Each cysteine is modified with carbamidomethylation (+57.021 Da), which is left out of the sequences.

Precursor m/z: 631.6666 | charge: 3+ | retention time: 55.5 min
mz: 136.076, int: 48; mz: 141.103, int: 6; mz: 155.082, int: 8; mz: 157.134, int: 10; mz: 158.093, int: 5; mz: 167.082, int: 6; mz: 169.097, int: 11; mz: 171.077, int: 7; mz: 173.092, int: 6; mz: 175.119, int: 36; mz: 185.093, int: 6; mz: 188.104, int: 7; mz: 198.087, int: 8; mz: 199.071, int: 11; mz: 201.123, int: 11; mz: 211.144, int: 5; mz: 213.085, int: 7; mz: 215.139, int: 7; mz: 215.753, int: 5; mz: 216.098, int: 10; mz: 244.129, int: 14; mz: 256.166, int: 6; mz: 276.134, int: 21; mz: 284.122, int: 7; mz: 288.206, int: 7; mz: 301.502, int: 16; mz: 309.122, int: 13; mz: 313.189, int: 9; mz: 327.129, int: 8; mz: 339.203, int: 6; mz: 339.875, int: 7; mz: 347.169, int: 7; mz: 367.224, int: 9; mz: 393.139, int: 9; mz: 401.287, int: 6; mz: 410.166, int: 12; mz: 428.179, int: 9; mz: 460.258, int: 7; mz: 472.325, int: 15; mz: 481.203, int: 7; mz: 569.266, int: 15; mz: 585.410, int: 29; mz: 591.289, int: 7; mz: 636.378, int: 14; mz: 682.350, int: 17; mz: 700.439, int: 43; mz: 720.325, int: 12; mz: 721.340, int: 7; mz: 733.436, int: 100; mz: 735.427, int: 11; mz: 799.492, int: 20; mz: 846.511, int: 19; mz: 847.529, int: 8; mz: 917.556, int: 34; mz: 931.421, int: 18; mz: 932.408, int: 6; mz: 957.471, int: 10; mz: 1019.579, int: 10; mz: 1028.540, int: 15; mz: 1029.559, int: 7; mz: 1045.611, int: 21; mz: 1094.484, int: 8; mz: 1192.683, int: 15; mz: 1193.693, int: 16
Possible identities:
1. ERYGVDGPGYVDLALLR (confidence 99%)
PTMs: none | Chemical formula: C85H133N23O26 | Matched intensity: 30% | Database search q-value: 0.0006 | Source protein: 5'-3' exonuclease (OGH68_06780, A0ABY6II49)
Peak identities: immonium Y 136.076, y1-NH3 158.093, y1 175.119, y2 288.206, internal-DGPG 327.129, y3 401.287, y4 472.325, y5 585.410, y6 700.439, b6 720.325, y7 799.492, b9 931.421, y9 1019.579, b10 1094.484

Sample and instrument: Material from Streptomyces peucetius subsp. caesius was analysed. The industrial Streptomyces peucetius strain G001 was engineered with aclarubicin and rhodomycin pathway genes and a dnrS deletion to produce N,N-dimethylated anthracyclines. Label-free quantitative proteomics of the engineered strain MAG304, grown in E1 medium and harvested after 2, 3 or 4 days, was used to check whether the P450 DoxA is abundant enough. Digested with trypsin. These are HCD spectra acquired on Q Exactive HF.